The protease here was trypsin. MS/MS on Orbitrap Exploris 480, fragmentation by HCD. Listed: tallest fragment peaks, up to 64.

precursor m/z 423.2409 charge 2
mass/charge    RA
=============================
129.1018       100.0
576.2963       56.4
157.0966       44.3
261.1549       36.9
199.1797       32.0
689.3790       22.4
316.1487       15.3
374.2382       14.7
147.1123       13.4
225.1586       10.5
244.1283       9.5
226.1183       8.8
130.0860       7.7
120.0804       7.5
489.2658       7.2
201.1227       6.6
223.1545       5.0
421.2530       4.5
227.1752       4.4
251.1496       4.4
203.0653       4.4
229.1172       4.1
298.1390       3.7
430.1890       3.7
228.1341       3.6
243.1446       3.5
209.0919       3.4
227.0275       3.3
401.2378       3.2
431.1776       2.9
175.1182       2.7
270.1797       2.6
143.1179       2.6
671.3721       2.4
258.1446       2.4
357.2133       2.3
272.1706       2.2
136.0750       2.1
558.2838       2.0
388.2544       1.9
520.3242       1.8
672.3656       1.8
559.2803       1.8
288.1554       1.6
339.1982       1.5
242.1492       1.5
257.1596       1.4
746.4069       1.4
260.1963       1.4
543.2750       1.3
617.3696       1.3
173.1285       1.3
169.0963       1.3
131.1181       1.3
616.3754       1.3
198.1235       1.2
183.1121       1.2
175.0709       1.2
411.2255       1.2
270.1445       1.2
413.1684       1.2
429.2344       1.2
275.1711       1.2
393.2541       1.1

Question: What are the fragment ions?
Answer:
147.1123 → y_1 +K
261.1549 → y_2 +N
374.2382 → y_3 +I
489.2658 → y_4 +D
576.2963 → y_5 +S
689.3790 → y_6 +I
157.0966 → b_1 +[+43.0058]-L
270.1797 → b_2 +I
357.2133 → b_3 +S
130.0860 → y_1-NH3
243.1446 → y_2-H2O
244.1283 → y_2-NH3
558.2838 → y_5-H2O
671.3721 → y_6-H2O
339.1982 → b_3-H2O
129.1018 → a_1
173.1285 → int(IS-CO)
175.0709 → int(SD-CO)
183.1121 → int(IS-H2O)
201.1227 → int(IS)
203.0653 → int(SD)
228.1341 → int(IN)
229.1172 → int(DI)
298.1390 → int(ISD-H2O)
316.1487 → int(ISD)
429.2344 → int(ISDI)
430.1890 → int(SDIN)

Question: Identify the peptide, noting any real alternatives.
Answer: [+43.0058]-LISDINK - 90%

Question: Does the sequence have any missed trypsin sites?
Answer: None.

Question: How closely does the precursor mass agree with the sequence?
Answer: Theoretical m/z = 423.2400, thus error = +2.1 ppm.

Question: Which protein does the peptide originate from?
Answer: Spectrin beta chain, non-erythrocytic 1 (SPTBN1, Q01082), residues 388 to 394; the same sequence is also encoded elsewhere (other genes: 1).